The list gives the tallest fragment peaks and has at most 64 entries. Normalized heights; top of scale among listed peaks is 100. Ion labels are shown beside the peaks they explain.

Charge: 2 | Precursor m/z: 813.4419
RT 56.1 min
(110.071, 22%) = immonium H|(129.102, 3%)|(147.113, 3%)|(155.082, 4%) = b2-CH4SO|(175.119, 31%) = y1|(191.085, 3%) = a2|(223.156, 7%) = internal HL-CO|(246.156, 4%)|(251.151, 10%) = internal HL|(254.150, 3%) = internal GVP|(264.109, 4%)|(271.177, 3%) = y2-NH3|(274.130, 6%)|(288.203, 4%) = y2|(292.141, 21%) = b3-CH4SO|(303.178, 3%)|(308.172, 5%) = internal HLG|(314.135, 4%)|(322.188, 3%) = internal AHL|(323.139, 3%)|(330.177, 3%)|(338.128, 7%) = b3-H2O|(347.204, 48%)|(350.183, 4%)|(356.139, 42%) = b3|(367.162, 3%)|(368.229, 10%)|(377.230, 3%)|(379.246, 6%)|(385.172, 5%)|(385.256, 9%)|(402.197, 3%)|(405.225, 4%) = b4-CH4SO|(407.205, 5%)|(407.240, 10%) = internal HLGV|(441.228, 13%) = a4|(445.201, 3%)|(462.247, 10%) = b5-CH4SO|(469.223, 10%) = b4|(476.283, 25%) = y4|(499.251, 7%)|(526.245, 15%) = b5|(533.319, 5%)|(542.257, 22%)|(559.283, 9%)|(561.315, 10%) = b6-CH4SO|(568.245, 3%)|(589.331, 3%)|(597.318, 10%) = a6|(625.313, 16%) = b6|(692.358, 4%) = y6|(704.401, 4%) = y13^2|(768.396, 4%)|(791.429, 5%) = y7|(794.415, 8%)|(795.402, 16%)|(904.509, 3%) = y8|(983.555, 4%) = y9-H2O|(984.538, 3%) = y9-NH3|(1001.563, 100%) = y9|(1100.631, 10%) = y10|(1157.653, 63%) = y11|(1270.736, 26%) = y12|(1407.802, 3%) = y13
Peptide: M[Oxidation]AHLGVPIVTDSTLR
Match confidence: 0.99
PTMs: oxidation on M1
Monoisotopic mass: 1624.8607 Da
Precursor mass error: +5.3 ppm
Cleavages seen: 11 of 14
Species: Homo sapiens
Observed mass: 1624.869 Da
Residues whose order the peaks leave open: M1-A2, T10-D11, S12-T13

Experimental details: The sample comes from Homo sapiens. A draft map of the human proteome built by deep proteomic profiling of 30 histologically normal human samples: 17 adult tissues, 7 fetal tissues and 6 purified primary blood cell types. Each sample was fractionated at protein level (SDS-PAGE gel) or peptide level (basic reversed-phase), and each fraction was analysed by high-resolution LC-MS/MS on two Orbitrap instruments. Recorded for this sample: clinical group: histologically normal; time: adult; material: frontal cortex; extract: basic reversed-phase peptide fractionation; method: basic reversed-phase fractionation, LTQ Orbitrap Elite; fraction: 20. Fragmentation was carried out by HCD.